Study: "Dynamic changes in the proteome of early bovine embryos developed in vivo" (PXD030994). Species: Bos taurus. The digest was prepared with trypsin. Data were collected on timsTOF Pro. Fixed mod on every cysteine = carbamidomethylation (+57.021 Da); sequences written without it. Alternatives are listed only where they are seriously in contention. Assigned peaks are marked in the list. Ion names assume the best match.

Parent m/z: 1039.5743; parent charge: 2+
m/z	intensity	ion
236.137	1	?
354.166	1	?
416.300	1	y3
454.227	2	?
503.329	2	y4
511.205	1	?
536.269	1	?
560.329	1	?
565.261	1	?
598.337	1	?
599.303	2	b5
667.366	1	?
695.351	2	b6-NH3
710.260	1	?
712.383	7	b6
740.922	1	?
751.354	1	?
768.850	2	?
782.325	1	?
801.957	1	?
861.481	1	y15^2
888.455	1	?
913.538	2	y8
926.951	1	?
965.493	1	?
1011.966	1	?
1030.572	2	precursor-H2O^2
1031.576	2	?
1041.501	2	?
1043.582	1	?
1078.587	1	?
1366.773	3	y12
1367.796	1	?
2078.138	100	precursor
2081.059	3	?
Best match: ELNEILPNLEPEALSLRK 0.90
Calculated monoisotopic mass: 2077.1419 Da | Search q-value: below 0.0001 | Measured neutral mass: 2077.134 Da | Stretches of unproven order: E1-N3, E4-I5, P7-E10, P11-L14, L16-K18